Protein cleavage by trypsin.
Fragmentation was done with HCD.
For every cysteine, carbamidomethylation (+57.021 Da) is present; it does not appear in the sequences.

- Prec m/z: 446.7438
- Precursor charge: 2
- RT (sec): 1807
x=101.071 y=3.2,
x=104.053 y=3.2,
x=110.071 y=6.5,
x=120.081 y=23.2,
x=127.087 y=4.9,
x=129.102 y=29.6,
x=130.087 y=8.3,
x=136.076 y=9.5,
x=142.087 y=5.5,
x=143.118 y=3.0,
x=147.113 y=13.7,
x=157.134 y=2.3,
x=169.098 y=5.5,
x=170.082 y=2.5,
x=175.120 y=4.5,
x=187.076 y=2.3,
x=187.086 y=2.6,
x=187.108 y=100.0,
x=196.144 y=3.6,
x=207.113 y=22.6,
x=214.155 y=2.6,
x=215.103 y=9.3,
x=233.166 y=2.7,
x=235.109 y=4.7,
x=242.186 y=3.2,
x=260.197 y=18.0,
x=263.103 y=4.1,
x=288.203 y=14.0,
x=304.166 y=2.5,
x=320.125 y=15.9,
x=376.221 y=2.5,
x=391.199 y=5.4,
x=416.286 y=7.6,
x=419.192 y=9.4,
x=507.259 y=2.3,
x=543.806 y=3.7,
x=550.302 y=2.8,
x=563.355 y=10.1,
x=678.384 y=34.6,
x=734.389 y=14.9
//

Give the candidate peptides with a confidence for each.
DVDFGVLK
Posterior probability: 99%

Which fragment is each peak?
- 147.11: y1 +K
- 260.20: y2 +L
- 416.29: y4 +GV
- 563.36: y5 +F
- 678.38: y6 +D
- 215.10: b2 +DV
- 129.10: y1-H2O
- 130.09: y1-NH3
- 242.19: y2-H2O
- 187.11: a2
- 235.11: int. DF-CO
- 263.10: int. DF
- 304.17: int. FGV
- 320.13: int. DFG
- 419.19: int. VDFG
- 120.08: immonium F

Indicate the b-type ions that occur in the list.
b2.

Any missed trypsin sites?
Missed sites: 0.